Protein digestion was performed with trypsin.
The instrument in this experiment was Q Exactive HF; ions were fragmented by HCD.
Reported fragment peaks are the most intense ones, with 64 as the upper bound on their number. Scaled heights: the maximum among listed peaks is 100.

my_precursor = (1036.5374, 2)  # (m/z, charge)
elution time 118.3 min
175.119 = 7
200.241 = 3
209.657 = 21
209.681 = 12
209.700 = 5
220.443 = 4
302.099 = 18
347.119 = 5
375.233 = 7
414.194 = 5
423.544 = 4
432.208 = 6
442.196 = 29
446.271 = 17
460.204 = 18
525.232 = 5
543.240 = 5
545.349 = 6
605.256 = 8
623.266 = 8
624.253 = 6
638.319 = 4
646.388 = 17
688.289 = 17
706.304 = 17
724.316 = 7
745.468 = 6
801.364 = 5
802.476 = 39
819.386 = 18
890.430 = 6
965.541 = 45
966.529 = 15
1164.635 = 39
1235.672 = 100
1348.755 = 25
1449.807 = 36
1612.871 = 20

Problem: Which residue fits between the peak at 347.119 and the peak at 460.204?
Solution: With a residue mass of 113.084, leucine or isoleucine (L/I) matches the gap of 113.085.

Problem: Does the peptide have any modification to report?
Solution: No.

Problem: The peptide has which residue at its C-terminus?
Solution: Arginine, symbol R.

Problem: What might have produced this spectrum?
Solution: {"SGDSLYTIAQAYGVTVASLR": "99%"}

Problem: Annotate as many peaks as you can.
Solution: {"y1": 175.119, "b4": 347.119, "y3": 375.233, "a5": 432.208, "b5-H2O": 442.196, "y4": 446.271, "b5": 460.204, "b6-H2O": 605.256, "b6": 623.266, "y6": 646.388, "b7-H2O": 706.304, "b7": 724.316, "y8": 802.476, "b8-H2O": 819.386, "b9-H2O": 890.430, "y9": 965.541, "y11": 1164.635, "y12": 1235.672, "y13": 1348.755, "y14": 1449.807, "y15": 1612.871}

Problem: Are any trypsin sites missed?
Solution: No missed sites.

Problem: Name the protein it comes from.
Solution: Peptidoglycan endopeptidase (BSQ49_11125, A0A3S6QRJ6, Liquorilactobacillus hordei), residues 184 to 203.

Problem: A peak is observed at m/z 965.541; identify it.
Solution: m/z 965.541 is assigned as y9, that is, the last 9 residues (YGVTVASLR), charge 1+.